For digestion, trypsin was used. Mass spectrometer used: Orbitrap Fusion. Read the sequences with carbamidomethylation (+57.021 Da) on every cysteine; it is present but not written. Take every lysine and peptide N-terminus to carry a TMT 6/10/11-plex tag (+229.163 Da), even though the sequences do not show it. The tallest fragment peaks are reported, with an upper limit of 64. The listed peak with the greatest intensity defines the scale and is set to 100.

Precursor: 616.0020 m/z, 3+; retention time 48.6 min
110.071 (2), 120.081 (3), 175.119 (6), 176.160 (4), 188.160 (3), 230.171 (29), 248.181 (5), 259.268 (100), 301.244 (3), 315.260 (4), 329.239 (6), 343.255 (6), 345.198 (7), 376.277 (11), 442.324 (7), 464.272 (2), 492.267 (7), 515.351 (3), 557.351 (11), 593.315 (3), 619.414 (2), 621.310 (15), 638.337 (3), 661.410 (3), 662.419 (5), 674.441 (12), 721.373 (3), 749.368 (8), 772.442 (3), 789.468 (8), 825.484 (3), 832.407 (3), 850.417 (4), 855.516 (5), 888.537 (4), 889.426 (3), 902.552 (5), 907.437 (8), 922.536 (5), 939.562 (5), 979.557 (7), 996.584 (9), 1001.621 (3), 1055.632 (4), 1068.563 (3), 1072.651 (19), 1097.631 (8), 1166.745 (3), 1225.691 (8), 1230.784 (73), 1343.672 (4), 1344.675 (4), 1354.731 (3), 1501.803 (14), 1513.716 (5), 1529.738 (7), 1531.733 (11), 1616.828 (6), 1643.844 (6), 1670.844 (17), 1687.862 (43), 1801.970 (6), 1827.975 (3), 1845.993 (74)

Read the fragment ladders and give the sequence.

The precursor ion (m/z 616.0020, charge 3+) has a neutral mass of 1844.984 Da.

Start at 19.018 (water plus a proton) and follow the y series from the C-terminus:
y1 175.119: +156.101 = R
y 939.562: +764.443 = an unresolved gap
y 996.584: +57.022 = G
y 1097.631: +101.047 = T
y 1225.691: +128.060 = Q
y 1354.731: +129.040 = E
y 1501.803: +147.072 = F
Last y ion to MH+: 344.19 = D with the terminal +229.16

b-ion series, N-terminus onward, starting at 1.007 (a proton):
b1 345.198: +344.191 = D with the terminal +229.16
b2 492.267: +147.069 = F
b3 621.310: +129.043 = E
b4 749.368: +128.058 = Q
b5 850.417: +101.049 = T
b6 907.437: +57.020 = G

Together the steps give DFEQTG{764.443}R, with each open stretch written as its mass.

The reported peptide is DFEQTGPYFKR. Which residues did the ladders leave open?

764.443 Da is PYFK[TMT6plex], whose residues add up to 764.442.
The whole peptide comes to 1844.983 Da, against 1844.984 measured.

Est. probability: 0.99
Identified fragments: immonium F 120.08; y1 175.12; cleaved tag 230.17; b1 345.20; a2 464.27; b2 492.27; y2-NH3 515.35; a3 593.32; b3 621.31; y3-NH3 662.42; a4 721.37; b4 749.37; y4-NH3 825.48; b5-H2O 832.41; b5 850.42; b6-H2O 889.43; b6 907.44; y5-NH3 922.54; y5 939.56; y6-NH3 979.56; y6 996.58; y7 1097.63; y8 1225.69; y9 1354.73; y10 1501.80; precursor 1845.99